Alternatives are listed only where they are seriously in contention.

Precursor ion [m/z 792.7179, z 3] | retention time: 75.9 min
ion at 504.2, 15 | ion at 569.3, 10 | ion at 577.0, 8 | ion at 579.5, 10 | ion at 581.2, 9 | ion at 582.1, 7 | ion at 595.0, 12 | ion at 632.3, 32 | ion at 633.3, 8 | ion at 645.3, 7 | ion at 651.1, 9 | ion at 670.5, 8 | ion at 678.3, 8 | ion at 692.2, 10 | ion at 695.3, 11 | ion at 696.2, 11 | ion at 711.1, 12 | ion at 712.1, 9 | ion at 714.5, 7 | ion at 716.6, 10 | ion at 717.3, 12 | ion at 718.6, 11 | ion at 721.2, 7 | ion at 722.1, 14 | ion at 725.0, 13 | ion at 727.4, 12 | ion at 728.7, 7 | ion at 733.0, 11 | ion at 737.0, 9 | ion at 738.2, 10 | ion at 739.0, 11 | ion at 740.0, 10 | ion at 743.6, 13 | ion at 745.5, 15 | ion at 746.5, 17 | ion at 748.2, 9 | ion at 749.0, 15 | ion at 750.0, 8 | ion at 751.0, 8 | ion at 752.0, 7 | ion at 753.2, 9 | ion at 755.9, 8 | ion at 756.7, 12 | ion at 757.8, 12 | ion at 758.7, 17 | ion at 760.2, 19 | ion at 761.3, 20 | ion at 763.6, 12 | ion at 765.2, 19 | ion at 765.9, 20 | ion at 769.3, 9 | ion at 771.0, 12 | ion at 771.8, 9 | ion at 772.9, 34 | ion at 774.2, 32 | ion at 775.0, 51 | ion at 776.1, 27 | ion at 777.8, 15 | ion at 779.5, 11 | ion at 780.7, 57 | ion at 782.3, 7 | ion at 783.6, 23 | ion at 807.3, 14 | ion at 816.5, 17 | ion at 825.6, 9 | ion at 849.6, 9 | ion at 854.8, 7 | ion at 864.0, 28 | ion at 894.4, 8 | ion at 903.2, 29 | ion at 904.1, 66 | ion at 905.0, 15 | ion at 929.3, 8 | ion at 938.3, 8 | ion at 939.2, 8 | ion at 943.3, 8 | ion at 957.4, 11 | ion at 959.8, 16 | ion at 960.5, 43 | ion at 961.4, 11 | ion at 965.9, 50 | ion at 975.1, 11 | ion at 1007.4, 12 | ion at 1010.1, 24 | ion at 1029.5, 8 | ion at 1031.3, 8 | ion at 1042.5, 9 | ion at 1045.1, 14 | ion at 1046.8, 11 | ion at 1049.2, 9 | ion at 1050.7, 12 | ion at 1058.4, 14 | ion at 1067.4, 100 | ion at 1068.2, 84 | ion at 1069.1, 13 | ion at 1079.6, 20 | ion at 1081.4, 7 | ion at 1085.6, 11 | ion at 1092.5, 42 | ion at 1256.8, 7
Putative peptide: TVGAVAEVTEEEAEESLQDTIR
Est. probability: 0.90
Competing matches: nothing close
Mods: none | Monoisotopic mass: 2375.1340 Da | Precursor mass error: -0.9 ppm | Matched intensity: 16% | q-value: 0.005 | Residues whose order the peaks leave open: T1-V5, A6-V8, E11-E15, D19-T20, I21-R22
Fragment annotation: y4+ = 504.2; y5+ = 632.3; y5+ isotope = 633.3; b8+ = 727.4; y6+ = 745.5; b15++ = 772.9; y13++ = 775.0; b16++ or y14-H2O++ = 816.5; y14++ = 825.6; b10+ = 957.4; y17++ = 975.1; b20++ = 1045.1; b21-H2O++ = 1092.5

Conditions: The proteins were cleaved with trypsin. Fragmentation mode: CID. Fragments were measured at unit resolution, so match them within 0.5 m/z.